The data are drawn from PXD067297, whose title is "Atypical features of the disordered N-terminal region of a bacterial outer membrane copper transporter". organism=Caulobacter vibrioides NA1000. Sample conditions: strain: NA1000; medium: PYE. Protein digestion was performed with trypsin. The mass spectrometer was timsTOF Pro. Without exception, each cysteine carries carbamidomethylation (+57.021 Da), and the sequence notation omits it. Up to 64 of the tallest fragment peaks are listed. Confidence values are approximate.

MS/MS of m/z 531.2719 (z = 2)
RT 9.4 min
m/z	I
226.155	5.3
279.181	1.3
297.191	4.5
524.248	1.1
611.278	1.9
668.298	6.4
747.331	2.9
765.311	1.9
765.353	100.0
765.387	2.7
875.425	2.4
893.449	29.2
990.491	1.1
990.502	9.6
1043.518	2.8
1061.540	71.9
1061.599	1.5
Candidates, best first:
#1 APKPGSYEGR | almost certain, 99%
Precursor mass error: -0.9 ppm
Share of listed intensity explained: 94%
Cleavages seen: 6 of 9
Neutral mass: 1060.529 Da
What each peak is: y4 at 524.248, y5 at 611.278, y6 at 668.298, y7 at 765.353, y8 at 893.449, y9 at 990.502, b3 at 297.191, b3-18 at 279.181, prec at 1061.540, int. PK at 226.155